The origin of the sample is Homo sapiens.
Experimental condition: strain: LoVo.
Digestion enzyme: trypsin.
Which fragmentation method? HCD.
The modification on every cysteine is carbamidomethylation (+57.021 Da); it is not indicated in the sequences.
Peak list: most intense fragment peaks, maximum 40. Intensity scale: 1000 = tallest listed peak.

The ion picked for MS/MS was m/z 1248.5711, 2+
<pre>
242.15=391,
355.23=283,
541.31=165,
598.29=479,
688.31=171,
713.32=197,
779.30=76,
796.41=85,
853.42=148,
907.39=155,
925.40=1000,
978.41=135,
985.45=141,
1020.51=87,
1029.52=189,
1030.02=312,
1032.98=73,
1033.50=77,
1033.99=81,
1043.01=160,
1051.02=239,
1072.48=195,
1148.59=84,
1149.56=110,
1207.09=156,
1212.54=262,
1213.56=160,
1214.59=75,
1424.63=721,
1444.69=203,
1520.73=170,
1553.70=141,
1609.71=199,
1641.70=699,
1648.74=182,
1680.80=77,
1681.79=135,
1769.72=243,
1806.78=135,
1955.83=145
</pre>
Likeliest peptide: LQLWWCGGAPDSSIPDDHQGEK
Estimated confidence: 0.90
Competing matches: none close
Mods: only the fixed ones
Monoisotopic mass: 2495.1176 Da
Protein: Telomerase Cajal body protein 1 (WRAP53, Q9BUR4)
Location: 514-535
Organism: Homo sapiens
Order not shown by the fragments: L1-Q2, G7-A9, P10-D11, S12-I14, P15-D16, H18-K22
Annotated peaks: 598.29 y5, 713.32 y6, 925.40 y8, 1212.54 y11, 1424.63 y13, 1609.71 y16, 1769.72 y17, 1955.83 y18, 978.41 y18²⁺, 242.15 b2, 355.23 b3, 541.31 b4, 907.39 y8-H2O, 1553.70 b14-H2O